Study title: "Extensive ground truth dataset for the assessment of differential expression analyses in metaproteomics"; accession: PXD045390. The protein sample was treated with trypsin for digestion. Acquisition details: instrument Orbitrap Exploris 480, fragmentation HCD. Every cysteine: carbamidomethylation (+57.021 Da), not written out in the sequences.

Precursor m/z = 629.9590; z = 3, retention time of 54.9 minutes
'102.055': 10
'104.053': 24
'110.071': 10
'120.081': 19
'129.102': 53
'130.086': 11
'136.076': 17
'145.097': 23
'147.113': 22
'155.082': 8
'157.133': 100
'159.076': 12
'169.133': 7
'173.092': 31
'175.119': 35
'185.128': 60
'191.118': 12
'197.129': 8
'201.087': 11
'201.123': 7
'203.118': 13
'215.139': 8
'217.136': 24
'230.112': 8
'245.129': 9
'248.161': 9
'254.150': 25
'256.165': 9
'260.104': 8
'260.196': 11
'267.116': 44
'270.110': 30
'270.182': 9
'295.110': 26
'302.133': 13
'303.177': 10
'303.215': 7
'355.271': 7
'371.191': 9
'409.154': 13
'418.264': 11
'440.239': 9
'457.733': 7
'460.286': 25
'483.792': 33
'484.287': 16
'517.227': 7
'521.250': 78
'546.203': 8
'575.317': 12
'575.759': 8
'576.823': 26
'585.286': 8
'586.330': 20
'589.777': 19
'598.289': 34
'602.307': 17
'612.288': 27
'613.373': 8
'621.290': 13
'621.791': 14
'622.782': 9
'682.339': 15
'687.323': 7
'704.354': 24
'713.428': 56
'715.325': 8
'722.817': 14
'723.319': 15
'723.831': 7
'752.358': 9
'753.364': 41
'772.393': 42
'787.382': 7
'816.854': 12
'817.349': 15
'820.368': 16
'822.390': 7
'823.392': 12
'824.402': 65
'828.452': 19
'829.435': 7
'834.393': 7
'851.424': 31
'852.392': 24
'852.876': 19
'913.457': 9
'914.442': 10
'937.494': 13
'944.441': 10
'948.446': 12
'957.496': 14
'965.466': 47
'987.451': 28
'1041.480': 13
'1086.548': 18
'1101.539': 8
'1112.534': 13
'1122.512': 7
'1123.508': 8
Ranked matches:
1. ALAGMAECM[Oxidation]IAANQHQR - 0.65
2. AIAGMAECM[Oxidation]IAANQHQR - 0.30
Measured neutral mass: 1886.855 Da
Assignments (top candidate):
  102.055 imm. E
  104.053 imm. M
  110.071 imm. H
  157.133 a2
  175.119 y1
  185.128 b2
  256.165 b3
  260.104 int AGM
  303.177 y2
  440.239 y3
  622.782 y10++
  682.339 y5
  722.817 y12++
  723.319 y12++ isotope
  816.854 y14++
  817.349 y14++ isotope
  824.402 y7
  937.494 y8
Probable second peptide in the scan: M[Oxidation]FNFEDANKK/2 at m/z 630.30, with y1 147.113, b2 295.110, b3 409.154, y4 460.286, y5 575.317, y6 704.354, y7 851.424, y8 965.466, y9 1112.534